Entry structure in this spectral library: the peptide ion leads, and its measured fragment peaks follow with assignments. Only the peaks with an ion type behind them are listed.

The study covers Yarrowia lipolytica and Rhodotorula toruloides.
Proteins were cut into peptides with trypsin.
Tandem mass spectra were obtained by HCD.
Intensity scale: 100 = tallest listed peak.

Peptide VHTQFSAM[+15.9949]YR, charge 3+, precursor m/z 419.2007
110.070, 12 imm H
120.080, 100 imm F
131.081, 4 internal SA-CO
136.075, 8 imm Y
158.092, 3 y1-NH3
159.076, 2 internal SA
175.118, 14 y1
209.139, 5 a2
211.113, 7 y3-CH4SO(2+)
217.096, 2 internal FS-H2O
230.113, 5 internal TQ
235.108, 3 internal FS
237.134, 41 b2
239.113, 5 internal HT
243.112, 2 y3(2+)
246.631, 5 y4-CH4SO(2+)
278.630, 5 y4(2+)
290.148, 2 y5-CH4SO(2+)
320.171, 10 b3-H2O
321.156, 7 y2-NH3
322.148, 2 y5(2+)
338.182, 43 b3
341.669, 4 b6-H2O(2+)
342.160, 3 b6-NH3(2+)
349.161, 3 internal HTQ-H2O
350.674, 4 b6(2+)
367.172, 4 internal HTQ
386.192, 2 b7(2+)
413.197, 3 parent-H2O(3+)
421.219, 29 y3-CH4SO
438.245, 4 a4
448.230, 18 b4-H2O
466.240, 37 b4
485.217, 37 y3
492.256, 54 y4-CH4SO
514.240, 2 internal HTQF
556.255, 52 y4
579.288, 40 y5-CH4SO
585.316, 5 a5
595.298, 5 b5-H2O
613.309, 16 b5
625.274, 5 y5-H2O
643.287, 39 y5
682.331, 8 b6-H2O
700.343, 3 b6
726.357, 4 y6-CH4SO
753.365, 2 b7-H2O
771.379, 2 b7
772.348, 3 y6-H2O
790.354, 4 y6
P(correct): 0.99

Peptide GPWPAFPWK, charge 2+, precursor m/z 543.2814
120.080, 9 imm F
127.085, 23 a2
129.101, 4 y1-H2O
130.085, 2 y1-NH3
147.111, 5 y1
155.080, 24 b2
159.091, 32 imm W
169.096, 1 internal PA
217.133, 2 internal FP-CO
245.129, 1 internal FP
256.143, 3 internal PW-CO
284.138, 8 internal PW
313.165, 8 a3
316.164, 2 y2-NH3
323.149, 3 b3-H2O
333.190, 2 y2
341.160, 20 b3
373.202, 4 y6(2+)
413.217, 2 y3-NH3
430.243, 22 y3
457.731, 5 y7-NH3(2+)
466.241, 3 y7(2+)
514.768, 3 y8(2+)
577.313, 7 y4
648.349, 6 y5
745.403, 100 y6
931.482, 20 y7
P(correct): 0.99

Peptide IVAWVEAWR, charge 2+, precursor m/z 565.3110
159.091, 5 imm W
171.112, 1 internal VA
175.118, 3 y1
185.164, 45 a2
213.159, 26 b2
230.127, 4 internal AW-CO
258.123, 9 internal AW
284.196, 9 b3
357.192, 3 internal VAW
361.197, 3 y2
415.204, 2 y3-NH3
423.716, 3 y6(2+)
432.235, 6 y3
442.281, 4 a4
459.237, 1 y7(2+)
470.275, 3 b4
561.277, 18 y4
660.346, 33 y5
846.424, 31 y6
917.461, 100 y7
1016.527, 10 y8
P(correct): 0.99